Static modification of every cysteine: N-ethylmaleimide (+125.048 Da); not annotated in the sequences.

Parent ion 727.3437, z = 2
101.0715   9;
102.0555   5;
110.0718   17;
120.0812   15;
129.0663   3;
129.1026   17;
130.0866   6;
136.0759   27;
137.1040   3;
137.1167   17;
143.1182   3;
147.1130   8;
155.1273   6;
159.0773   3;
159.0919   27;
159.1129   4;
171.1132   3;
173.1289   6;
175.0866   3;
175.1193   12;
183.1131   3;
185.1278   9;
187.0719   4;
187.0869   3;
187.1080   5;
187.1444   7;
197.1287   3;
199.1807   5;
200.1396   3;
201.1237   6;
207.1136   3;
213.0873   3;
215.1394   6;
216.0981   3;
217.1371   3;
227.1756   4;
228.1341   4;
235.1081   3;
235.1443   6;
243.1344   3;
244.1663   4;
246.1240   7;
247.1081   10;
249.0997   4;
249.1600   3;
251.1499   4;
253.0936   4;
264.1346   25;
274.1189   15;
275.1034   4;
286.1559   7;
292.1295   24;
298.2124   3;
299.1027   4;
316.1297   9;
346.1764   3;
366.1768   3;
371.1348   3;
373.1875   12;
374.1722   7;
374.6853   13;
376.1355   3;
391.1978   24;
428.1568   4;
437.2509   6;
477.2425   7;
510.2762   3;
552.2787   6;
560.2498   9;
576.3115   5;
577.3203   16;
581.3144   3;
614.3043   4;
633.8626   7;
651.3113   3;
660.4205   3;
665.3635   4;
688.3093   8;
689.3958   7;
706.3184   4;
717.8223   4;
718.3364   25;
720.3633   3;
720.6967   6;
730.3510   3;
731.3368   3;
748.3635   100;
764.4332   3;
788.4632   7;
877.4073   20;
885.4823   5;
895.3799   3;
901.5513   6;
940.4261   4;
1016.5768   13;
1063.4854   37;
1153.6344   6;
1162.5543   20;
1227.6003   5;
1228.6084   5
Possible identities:
* QYVWEPPSYER (prob. 0.99)
Mods: none | Formula: C68H92N16O20 | Monoisotopic mass: 1452.6674 Da | Precursor mass error: +3.8 ppm | Share of listed intensity explained: 53% | Precursor neutral mass: 1452.673 Da | Residues whose order the peaks leave open: Q1-Y2, P7-E10
Assignments:
| m/z | ion |
|---|---|
| 748.3635 | y6 |
| 1063.4854 | y8 |
| 136.0759 | imm. Y |
| 159.0919 | imm. W |
| 264.1346 | a2 |
| 718.3364 | precursor-H2O(2+) |
| 391.1978 | b3 |
| 292.1295 | b2 |
| 1162.5543 | y9 |
| 877.4073 | y7 |
| 274.1189 | b2-H2O |
| 374.6853 | y6(2+) |
| 373.1875 | b3-H2O |
| 175.1193 | y1 |
| 316.1297 | int(WE) |
| 101.0715 | a1 |
| 560.2498 | b4-NH3 |
| 688.3093 | b5-H2O |
| 286.1559 | int(VW) |
| 374.1722 | b3-NH3 |
| 102.0555 | imm. E |
| 275.1034 | b2-NH3 |
| 706.3184 | b5 |
| 731.3368 | y6-NH3 |
| 651.3113 | y5 |
| 730.3510 | y6-H2O |

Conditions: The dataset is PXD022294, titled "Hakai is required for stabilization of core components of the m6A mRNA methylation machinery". The origin of the sample is Drosophila melanogaster. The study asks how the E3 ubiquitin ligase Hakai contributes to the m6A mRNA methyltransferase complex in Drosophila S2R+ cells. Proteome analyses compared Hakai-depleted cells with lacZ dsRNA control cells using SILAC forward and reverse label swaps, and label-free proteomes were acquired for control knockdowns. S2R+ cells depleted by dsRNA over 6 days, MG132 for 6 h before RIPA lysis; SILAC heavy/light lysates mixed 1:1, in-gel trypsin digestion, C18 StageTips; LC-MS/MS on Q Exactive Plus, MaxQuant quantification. Enzyme: trypsin. The spectra come from Q Exactive Plus, and fragmentation was by HCD.